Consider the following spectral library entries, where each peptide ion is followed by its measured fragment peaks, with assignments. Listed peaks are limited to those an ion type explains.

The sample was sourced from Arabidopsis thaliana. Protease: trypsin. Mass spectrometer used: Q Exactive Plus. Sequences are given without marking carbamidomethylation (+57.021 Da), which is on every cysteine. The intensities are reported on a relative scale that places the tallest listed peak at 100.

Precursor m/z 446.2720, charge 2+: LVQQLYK
101.071	7	imm(Q)
129.103	43	y1-H2O
130.087	15	y1-NH3
136.076	33	imm(Y)
147.112	29	y1
185.165	100	a2
213.160	16	b2
310.176	16	y2
356.193	6	int VQQ
370.210	9	int QQL
423.260	11	y3
469.272	4	b4
534.291	5	y4-NH3
551.322	7	y4
662.359	25	y5-NH3
679.370	35	y5
778.448	19	y6
Assignment confidence: 99%

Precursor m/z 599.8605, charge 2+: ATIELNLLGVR
102.055	18	imm(E)
145.096	30	a2
155.080	13	b2-H2O
173.092	29	b2
175.119	61	y1
268.165	44	b3-H2O
331.210	35	y3
444.291	29	y4
557.370	25	y5
671.408	59	y6
784.494	92	y7
913.537	100	y8
1026.617	30	y9
Assignment confidence: 99%

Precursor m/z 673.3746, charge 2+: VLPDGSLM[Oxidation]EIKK
102.055	4	imm(E)
129.103	42	y1-H2O
130.086	14	y1-NH3
147.112	27	y1
185.164	76	a2
213.160	27	b2
240.133	5	int GSL-H2O
258.146	6	int GSL
270.109	6	int PDG
275.207	11	y2
388.292	5	y3
461.257	6	y8^2
518.771	7	y9^2
535.297	28	y10-CH4SO^2
558.286	15	y10-H2O^2
567.303	100	y10^2
623.832	5	y11^2
921.501	24	y8
972.536	5	y9-CH4SO
1036.524	18	y9
1069.588	17	y10-CH4SO
1133.599	36	y10
Assignment confidence: 99%

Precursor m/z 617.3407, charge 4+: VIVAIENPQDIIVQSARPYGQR
102.055	8	imm(E)
136.075	23	imm(Y)
143.117	12	int VA-CO
157.132	15	int AI-CO
171.110	15	int VA
175.119	14	y1
185.129	14	int AI
185.164	100	a2
201.122	12	int DI-CO
213.159	58	b2
215.136	8	int IE-CO
226.117	18	int PQ
228.133	5	int VQ
229.117	23	int DI
243.131	19	int IE
244.091	7	int EN
284.194	11	int IVA
312.225	13	b3
314.170	7	int AIE
342.201	9	int DII
357.177	6	int IEN
383.259	16	b4
413.237	6	int VAIE
496.346	5	b5
531.775	7	y9^2
576.642	6	y15^3
581.307	17	y10^2
620.311	7	y5
625.383	5	b6
637.852	23	y11^2
694.393	19	y12^2
695.381	5	y18^3
739.428	5	b7
751.905	29	y13^2
807.412	8	y14-NH3^2
815.918	8	y14^2
864.457	31	y15^2
921.469	8	y16^2
985.989	6	y17^2
Assignment confidence: 99%